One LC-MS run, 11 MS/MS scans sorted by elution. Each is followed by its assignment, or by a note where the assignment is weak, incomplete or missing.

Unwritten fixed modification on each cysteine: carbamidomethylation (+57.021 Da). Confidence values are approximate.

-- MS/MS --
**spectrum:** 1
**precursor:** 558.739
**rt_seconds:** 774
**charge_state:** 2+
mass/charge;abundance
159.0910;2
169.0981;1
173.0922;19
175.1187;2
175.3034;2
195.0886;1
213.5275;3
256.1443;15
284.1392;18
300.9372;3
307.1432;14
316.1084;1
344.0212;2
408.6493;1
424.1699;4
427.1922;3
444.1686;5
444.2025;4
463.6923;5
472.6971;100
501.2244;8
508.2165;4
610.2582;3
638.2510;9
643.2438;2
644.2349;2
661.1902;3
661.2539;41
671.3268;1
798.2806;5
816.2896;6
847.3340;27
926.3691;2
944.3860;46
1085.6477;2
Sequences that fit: {"TAPWCGHCK": "high, 99%"}
Molecular formula: C47H69N15O13S2
Explained intensity: 89%
Matched peaks:
imm. W: 159.0910
internal AP: 169.0981
b2: 173.0922
internal GH: 195.0886
internal PW-CO: 256.1443
internal PW: 284.1392
y2: 307.1432
y6++: 424.1699
internal PWC: 444.1686
y3: 444.2025
y7++: 472.6971
y4: 501.2244
y8++: 508.2165
internal PWCGH: 638.2510
y5: 661.2539
internal PWCGHC: 798.2806
y6: 847.3340
y7: 944.3860

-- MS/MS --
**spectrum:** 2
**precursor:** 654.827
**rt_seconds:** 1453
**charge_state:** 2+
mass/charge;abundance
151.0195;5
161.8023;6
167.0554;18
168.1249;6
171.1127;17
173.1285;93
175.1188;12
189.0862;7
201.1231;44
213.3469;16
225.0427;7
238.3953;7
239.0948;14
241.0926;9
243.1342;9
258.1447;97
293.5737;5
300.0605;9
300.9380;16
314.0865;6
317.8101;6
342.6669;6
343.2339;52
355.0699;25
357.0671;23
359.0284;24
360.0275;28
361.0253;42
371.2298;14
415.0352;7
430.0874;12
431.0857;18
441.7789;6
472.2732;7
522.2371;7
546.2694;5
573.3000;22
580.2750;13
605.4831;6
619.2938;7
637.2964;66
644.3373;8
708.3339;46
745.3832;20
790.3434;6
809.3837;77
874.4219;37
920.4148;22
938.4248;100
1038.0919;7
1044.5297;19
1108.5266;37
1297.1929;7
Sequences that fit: {"SLGIETAGGQM[Oxidation]TK": "high, 99%"}
Molecular formula: C53H93N15O21S
Explained intensity: 67%
Matched peaks:
internal LG: 171.1127
a2: 173.1285
b2: 201.1231
internal IE: 243.1342
b3: 258.1447
a4: 343.2339
b4: 371.2298
y6-CH4SO: 573.3000
y5: 580.2750
y6: 637.2964
y7-CH4SO: 644.3373
y7: 708.3339
y8-CH4SO: 745.3832
y8: 809.3837
y9-CH4SO: 874.4219
y9-H2O: 920.4148
y9: 938.4248
y11-CH4SO: 1044.5297
y11: 1108.5266

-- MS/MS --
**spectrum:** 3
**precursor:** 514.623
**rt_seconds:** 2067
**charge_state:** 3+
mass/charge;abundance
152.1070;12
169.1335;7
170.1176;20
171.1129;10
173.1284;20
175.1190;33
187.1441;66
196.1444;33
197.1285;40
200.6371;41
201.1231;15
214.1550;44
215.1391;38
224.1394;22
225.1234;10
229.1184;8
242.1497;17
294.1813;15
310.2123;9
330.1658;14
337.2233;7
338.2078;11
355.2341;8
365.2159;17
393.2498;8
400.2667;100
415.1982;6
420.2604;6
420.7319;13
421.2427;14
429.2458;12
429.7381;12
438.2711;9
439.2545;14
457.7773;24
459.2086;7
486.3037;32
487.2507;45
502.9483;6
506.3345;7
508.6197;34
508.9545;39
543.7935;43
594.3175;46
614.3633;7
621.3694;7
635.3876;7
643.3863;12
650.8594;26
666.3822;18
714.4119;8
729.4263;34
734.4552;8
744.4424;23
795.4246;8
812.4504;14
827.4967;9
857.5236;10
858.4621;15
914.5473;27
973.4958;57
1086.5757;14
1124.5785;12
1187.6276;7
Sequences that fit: {"QLLTLDEK[hydroxyisobutyryl]DPKR": "medium, 75%", "QLLTLDEKDPK[hydroxyisobutyryl]R": "very low, 5%", "something else": "very low, 20%"}
Matched peaks (best match):
y1: 175.1190
internal LT-CO: 187.1441
internal LT-H2O: 197.1285
y3++: 200.6371
internal LD-CO: 201.1231
a2: 214.1550
internal LT: 215.1391
b2-H2O: 224.1394
b2-NH3: 225.1234
internal LD: 229.1184
b2: 242.1497
internal K[hydroxyisobutyryl]D: 330.1658
b3-H2O: 337.2233
b3-NH3: 338.2078
b3: 355.2341
y5++: 365.2159
y3: 400.2667
y6-H2O++: 420.7319
y6++: 429.7381
b4-H2O: 438.2711
b4-NH3: 439.2545
internal DEK[hydroxyisobutyryl]: 459.2086
y7++: 487.2507
parent-H2O+++: 508.6197
parent-H2O+++ isotope: 508.9545
y8++: 543.7935
y9++: 594.3175
y10++: 650.8594
b6-H2O: 666.3822
y5: 729.4263
b7-H2O: 795.4246
y6: 858.4621
y7: 973.4958
y8: 1086.5757
b9-H2O: 1124.5785
y9: 1187.6276

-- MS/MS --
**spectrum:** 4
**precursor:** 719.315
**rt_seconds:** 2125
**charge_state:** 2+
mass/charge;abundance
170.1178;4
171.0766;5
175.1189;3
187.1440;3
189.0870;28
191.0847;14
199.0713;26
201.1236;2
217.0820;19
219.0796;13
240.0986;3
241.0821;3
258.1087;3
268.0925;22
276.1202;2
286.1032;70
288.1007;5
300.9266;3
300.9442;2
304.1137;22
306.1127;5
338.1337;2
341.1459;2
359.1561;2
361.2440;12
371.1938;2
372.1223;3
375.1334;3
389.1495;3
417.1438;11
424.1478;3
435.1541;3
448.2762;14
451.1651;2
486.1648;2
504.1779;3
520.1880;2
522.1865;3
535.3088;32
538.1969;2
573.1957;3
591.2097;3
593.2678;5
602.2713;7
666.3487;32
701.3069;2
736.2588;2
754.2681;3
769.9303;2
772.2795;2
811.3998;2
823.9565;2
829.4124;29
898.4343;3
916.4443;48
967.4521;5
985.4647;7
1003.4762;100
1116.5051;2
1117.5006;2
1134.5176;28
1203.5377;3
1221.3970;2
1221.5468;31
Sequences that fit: {"DTSMSSYMSSK[hydroxyisobutyryl]K": "fairly high, 85%", "something else": "very low, 15%"}
Molecular formula: C58H96N14O24S2
Explained intensity: 85%
Matched peaks:
a2: 189.0870
internal SM-CO: 191.0847
b2-H2O: 199.0713
b2: 217.0820
internal SM: 219.0796
a3: 276.1202
b3-H2O: 286.1032
internal SMS-H2O: 288.1007
b3: 304.1137
internal SMS: 306.1127
internal SSY: 338.1337
y2: 361.2440
b4-H2O: 417.1438
b4: 435.1541
y3: 448.2762
b5-H2O: 504.1779
b5: 522.1865
y4: 535.3088
b6-H2O: 591.2097
y10-H2O++: 602.2713
y5: 666.3487
b7-H2O: 754.2681
b7: 772.2795
y6-H2O: 811.3998
y6: 829.4124
y7-H2O: 898.4343
y7: 916.4443
y8-H2O: 985.4647
y8: 1003.4762
y9-H2O: 1116.5051
y9-H2O isotope: 1117.5006
y9: 1134.5176
y10-H2O: 1203.5377
y10: 1221.5468

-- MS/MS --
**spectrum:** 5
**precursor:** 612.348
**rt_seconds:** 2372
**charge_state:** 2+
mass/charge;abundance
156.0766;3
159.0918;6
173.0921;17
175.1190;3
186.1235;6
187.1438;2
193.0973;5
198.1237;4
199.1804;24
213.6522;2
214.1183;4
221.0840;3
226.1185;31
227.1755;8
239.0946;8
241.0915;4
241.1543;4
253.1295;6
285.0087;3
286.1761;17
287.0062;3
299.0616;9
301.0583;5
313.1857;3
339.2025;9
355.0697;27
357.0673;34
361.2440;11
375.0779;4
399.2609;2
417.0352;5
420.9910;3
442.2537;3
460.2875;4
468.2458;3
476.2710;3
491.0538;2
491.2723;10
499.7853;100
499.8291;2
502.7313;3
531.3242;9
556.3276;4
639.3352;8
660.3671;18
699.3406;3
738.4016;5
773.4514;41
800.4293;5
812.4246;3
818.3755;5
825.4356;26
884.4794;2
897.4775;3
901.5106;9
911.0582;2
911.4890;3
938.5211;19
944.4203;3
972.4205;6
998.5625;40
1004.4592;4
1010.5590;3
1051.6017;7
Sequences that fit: {"TAIISVYDK[hydroxyisobutyryl]K": "medium, 80%", "TAIISVYDKK[hydroxyisobutyryl]": "very low, 10%"}
Matched peaks (best match):
b2: 173.0921
b3: 286.1761
y2: 361.2440
b4: 399.2609
y3: 476.2710
y4: 639.3352
y5: 738.4016
y6: 825.4356
y7: 938.5211
y8: 1051.6017

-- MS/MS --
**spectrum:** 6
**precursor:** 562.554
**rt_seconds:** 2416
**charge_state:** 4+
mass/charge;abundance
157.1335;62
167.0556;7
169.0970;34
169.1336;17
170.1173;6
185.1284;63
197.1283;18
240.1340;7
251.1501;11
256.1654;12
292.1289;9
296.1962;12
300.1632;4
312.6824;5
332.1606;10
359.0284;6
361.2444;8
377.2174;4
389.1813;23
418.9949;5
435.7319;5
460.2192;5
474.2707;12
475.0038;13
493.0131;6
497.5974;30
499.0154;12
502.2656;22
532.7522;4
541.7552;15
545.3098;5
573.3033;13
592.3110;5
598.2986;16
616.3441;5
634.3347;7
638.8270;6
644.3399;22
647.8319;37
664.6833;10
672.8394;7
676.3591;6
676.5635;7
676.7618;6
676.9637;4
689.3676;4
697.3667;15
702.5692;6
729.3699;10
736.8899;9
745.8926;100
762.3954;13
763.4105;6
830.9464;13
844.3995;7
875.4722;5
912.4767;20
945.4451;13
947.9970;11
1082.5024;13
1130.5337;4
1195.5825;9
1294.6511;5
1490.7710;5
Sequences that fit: {"ALAPAYGIPVVLHTDHCAK[hydroxyisobutyryl]K": "fairly high, 90%"}
Molecular formula: C102H163N27O28S
Explained intensity: 79%
Matched peaks:
a2: 157.1335
internal AP: 169.0970
internal PV-CO: 169.1336
b2: 185.1284
internal PV: 197.1283
internal APA: 240.1340
internal LH: 251.1501
b3: 256.1654
internal AYG: 292.1289
internal PVV: 296.1962
internal PAY: 332.1606
y2: 361.2444
internal PAYG: 389.1813
y12+++: 497.5974
internal PAYGI: 502.2656
y8-H2O++: 532.7522
y8++: 541.7552
y4: 592.3110
y9++: 598.2986
a7: 616.3441
y10-H2O++: 638.8270
b7: 644.3399
y10++: 647.8319
y17+++: 664.6833
y11++: 697.3667
y5: 729.3699
y12-H2O++: 736.8899
y12++: 745.8926
y14++: 830.9464
y6: 844.3995
y15++: 912.4767
y7: 945.4451
y16++: 947.9970
y8: 1082.5024
y9: 1195.5825
y10: 1294.6511
y12: 1490.7710

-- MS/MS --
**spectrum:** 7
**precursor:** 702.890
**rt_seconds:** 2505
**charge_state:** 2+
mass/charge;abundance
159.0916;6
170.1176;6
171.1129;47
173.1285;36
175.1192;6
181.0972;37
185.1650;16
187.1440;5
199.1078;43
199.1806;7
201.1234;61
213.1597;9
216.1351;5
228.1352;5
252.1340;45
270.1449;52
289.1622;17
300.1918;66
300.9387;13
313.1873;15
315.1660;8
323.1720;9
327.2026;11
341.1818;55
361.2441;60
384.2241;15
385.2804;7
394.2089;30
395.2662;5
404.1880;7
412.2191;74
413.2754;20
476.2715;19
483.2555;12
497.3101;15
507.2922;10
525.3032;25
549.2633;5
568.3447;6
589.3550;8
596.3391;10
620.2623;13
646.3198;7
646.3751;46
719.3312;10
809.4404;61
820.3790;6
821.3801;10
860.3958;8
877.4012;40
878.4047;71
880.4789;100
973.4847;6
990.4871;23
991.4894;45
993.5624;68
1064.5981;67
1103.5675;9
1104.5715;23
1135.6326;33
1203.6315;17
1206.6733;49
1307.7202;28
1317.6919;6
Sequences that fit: {"PTAAAIAYGLDK[hydroxyisobutyryl]K": "fairly high, 85%", "something else": "very low, 15%"}
Molecular formula: C64H105N15O20
Explained intensity: 63%
Matched peaks:
a2: 171.1129
b2-H2O: 181.0972
b2: 199.1078
b3-H2O: 252.1340
b3: 270.1449
a4: 313.1873
internal TAAA: 315.1660
b4-H2O: 323.1720
internal AAAI: 327.2026
b4: 341.1818
y2: 361.2441
a5: 384.2241
b5-H2O: 394.2089
b5: 412.2191
y3: 476.2715
a6: 497.3101
b6-H2O: 507.2922
b6: 525.3032
a7: 568.3447
y4: 589.3550
b7: 596.3391
y5: 646.3751
y6: 809.4404
y7: 880.4789
y8: 993.5624
y9: 1064.5981
y10: 1135.6326
y11: 1206.6733
y12: 1307.7202

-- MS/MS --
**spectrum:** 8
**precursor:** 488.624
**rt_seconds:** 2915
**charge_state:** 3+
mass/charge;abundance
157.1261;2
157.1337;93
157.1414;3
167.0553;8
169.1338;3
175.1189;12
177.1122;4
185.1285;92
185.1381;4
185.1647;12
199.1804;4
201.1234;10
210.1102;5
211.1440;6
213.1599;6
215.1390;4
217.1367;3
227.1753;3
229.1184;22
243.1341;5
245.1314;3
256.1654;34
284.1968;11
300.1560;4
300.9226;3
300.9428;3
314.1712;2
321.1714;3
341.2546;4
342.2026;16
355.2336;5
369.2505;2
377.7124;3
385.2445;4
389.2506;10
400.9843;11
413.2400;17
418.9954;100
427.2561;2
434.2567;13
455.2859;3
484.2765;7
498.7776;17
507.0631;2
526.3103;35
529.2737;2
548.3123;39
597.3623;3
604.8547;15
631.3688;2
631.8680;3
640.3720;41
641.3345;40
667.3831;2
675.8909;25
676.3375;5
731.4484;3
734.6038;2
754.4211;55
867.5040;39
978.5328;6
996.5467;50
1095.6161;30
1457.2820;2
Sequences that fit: {"LAAIVEIIDHK[hydroxyisobutyryl]R": "fairly high, 90%"}
Molecular formula: C66H114N18O19
Explained intensity: 80%
Matched peaks:
a2: 157.1337
y1: 175.1189
b2: 185.1285
internal IV-CO: 185.1647
internal II-CO: 199.1804
internal VE-CO: 201.1234
internal IV: 213.1599
internal EI-CO: 215.1390
internal II: 227.1753
internal VE: 229.1184
internal EI: 243.1341
b3: 256.1654
internal AIV: 284.1968
y4++: 321.1714
a4: 341.2546
internal IVE: 342.2026
internal AAIV: 355.2336
b4: 369.2505
y5++: 377.7124
y2: 389.2506
internal AIVE: 413.2400
y6++: 434.2567
internal IVEI: 455.2859
y7++: 498.7776
y3: 526.3103
y8++: 548.3123
b6: 597.3623
y9++: 604.8547
y10-H2O++: 631.3688
y10-H2O++ isotope: 631.8680
y10++: 640.3720
y4: 641.3345
y11-NH3++: 667.3831
y11++: 675.8909
y5: 754.4211
y6: 867.5040
y7-H2O: 978.5328
y7: 996.5467
y8: 1095.6161

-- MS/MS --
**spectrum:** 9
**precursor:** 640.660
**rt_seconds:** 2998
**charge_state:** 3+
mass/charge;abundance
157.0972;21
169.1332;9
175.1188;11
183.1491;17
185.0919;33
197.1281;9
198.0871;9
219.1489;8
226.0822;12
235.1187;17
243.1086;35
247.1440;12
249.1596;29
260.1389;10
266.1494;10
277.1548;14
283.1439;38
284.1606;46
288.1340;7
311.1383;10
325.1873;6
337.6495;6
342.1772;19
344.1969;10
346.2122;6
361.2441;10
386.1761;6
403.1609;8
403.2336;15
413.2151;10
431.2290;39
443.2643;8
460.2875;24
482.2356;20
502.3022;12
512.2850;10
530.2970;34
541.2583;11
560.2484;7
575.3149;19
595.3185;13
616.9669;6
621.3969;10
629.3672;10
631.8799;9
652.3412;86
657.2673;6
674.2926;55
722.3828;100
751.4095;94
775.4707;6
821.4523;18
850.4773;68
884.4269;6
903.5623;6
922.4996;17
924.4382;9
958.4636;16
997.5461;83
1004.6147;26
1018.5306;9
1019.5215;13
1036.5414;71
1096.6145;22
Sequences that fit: {"NQVAM[Oxidation]NPINTVFDAK[hydroxyisobutyryl]R": "fairly high, 90%"}
Molecular formula: C82H134N24O27S
Explained intensity: 32%
Matched peaks:
y1: 175.1188
b2-NH3: 226.0822
b2: 243.1086
internal NPI: 325.1873
b3: 342.1772
b4: 413.2151
y3-NH3: 443.2643
y3: 460.2875
b5: 560.2484
y4: 575.3149
b6-NH3: 657.2673
b6: 674.2926
y5: 722.3828
y6: 821.4523
b8: 884.4269
y7: 922.4996
y8-H2O: 1018.5306
y8-NH3: 1019.5215
y8: 1036.5414

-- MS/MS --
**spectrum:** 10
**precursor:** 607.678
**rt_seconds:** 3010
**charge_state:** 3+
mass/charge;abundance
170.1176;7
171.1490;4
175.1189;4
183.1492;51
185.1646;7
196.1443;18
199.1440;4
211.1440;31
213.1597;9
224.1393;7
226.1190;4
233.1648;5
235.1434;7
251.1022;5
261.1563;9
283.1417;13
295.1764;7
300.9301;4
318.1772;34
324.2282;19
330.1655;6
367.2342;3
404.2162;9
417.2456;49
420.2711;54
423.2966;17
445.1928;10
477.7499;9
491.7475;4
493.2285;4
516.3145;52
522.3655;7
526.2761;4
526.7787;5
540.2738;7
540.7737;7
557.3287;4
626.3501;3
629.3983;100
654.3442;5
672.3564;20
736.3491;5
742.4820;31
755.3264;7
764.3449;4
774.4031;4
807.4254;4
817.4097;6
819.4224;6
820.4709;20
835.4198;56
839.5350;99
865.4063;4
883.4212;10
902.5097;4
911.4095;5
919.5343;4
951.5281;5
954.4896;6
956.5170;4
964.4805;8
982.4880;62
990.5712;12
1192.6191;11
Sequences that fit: {"VKDK[hydroxyisobutyryl]DYFPIIVVGNK": "medium, 70%", "VK[hydroxyisobutyryl]DKDYFPIIVVGNK": "very low, 15%"}
Matched peaks (best match):
internal VV-CO: 171.1490
internal IV-CO: 185.1646
internal VV: 199.1440
b2-NH3: 211.1440
internal IV: 213.1597
y2: 261.1563
y3: 318.1772
internal PII: 324.2282
internal DK[hydroxyisobutyryl]: 330.1655
y4: 417.2456
y8++: 420.2711
internal PIIV: 423.2966
internal DK[hydroxyisobutyryl]D: 445.1928
b7++: 491.7475
internal K[hydroxyisobutyryl]DY: 493.2285
y5: 516.3145
internal PIIVV: 522.3655
b8++: 540.2738
b8++ isotope: 540.7737
b4: 557.3287
y6: 629.3983
b5-H2O: 654.3442
b5: 672.3564
y7: 742.4820
a6: 807.4254
b6-H2O: 817.4097
b6: 835.4198
y8: 839.5350
a7: 954.4896
b7-H2O: 964.4805
b7: 982.4880
b9: 1192.6191

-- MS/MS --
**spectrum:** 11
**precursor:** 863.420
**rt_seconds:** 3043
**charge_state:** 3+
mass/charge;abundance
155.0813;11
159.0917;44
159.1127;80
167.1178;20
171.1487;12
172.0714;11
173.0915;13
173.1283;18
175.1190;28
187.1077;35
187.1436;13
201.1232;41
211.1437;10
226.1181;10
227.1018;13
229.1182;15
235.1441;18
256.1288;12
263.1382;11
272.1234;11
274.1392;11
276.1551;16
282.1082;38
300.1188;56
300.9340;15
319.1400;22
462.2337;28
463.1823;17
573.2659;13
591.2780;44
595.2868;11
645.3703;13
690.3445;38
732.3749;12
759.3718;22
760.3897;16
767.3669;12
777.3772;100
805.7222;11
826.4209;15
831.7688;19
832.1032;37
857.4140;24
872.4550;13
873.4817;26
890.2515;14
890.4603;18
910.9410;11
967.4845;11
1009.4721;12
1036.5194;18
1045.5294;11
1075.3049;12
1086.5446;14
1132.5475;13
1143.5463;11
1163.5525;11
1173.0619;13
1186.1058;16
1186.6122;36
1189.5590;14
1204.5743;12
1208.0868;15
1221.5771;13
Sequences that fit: {"ATAGDTHLGGQDFDTNLLDHFK[hydroxyisobutyryl]K selected as M+1": "very low, 35%", "ATAGDTHLGGQDFDTNLLDHFKK[hydroxyisobutyryl] selected as M+1": "very low, 5%", "something else": "low, 60%"}
Matched peaks (best match):
b2-H2O: 155.0813
b2: 173.0915
b3-H2O: 226.1181
y4: 645.3703
y11++: 732.3749
y5: 760.3897
b8: 767.3669
y21+++: 805.7222
parent-NH3+++: 857.4140
y6: 873.4817
y15++: 910.9410
y16++: 967.4845
b11: 1009.4721
y18++: 1086.5446
y20-H2O++: 1163.5525
y21++: 1208.0868

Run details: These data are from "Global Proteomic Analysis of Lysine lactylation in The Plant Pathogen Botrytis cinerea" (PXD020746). Proteome-wide survey of lysine lactylation in the necrotrophic plant pathogen Botrytis cinerea. Mycelial proteins from a pooled set of cultures were digested, lactylated peptides were enriched with a pan anti-lactyllysine antibody and identified by LC-MS/MS; there is no comparison between conditions. Mycelia grown in YEPD, lysed in urea buffer, TCA/acetone precipitated, trypsin digested, high-pH reverse-phase fractionated, anti-lactyllysine immunoaffinity enriched; nanoLC C18 reversed-phase, Q Exactive Orbitrap data-dependent MS/MS. Digestion: trypsin. Measured on Q Exactive HF (HCD).